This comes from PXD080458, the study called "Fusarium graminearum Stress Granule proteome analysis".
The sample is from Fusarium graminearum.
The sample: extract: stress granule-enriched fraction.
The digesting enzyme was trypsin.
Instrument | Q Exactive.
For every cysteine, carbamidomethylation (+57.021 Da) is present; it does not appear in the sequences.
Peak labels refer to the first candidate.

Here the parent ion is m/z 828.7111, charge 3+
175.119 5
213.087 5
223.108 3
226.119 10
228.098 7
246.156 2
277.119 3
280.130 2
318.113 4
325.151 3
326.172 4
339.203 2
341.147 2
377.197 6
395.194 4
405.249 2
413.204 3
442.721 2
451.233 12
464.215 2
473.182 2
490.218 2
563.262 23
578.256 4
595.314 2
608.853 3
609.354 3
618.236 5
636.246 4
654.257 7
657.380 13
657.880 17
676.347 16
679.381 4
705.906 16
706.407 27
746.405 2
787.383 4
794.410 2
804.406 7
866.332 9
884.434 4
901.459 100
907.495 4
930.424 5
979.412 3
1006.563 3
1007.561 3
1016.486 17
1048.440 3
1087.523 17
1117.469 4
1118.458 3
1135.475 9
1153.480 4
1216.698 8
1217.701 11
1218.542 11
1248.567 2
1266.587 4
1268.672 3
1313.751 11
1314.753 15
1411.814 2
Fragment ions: y1 at 175.12 | int PD at 213.09 | a2 at 223.11 | int PQ at 226.12 | y2 at 246.16 | int MAD at 318.11 | int PDL at 326.17 | int PQI at 339.20 | int DPQ at 341.15 | y3 at 377.20 | int PDLS at 413.20 | y8-NH3^2+ at 442.72 | y8^2+ at 451.23 | y5 at 563.26 | b7-H2O at 636.25 | b7 at 654.26 | y6 at 676.35 | y7-NH3 at 787.38 | y7 at 804.41 | b9 at 866.33 | y8-NH3 at 884.43 | y8 at 901.46 | b10 at 979.41 | y9 at 1016.49 | b11-H2O at 1048.44 | y10 at 1087.52 | b12-H2O at 1135.48 | b12 at 1153.48 | b13-H2O at 1248.57
Sequence: YSTGGGMPDLSSLMADPQIGEMAR - 0.99
Molecular formula: C103H166N28O37S3 | Calculated mass: 2483.1131 Da | Precursor mass error: -0.6 ppm | Share of listed intensity explained: 58% | Bond coverage: 13 of 23 | Precursor neutral mass: 2483.111 Da | Order not fixed by the main ion series: Y1-M7, P8-D9, L13-M14, G20-E21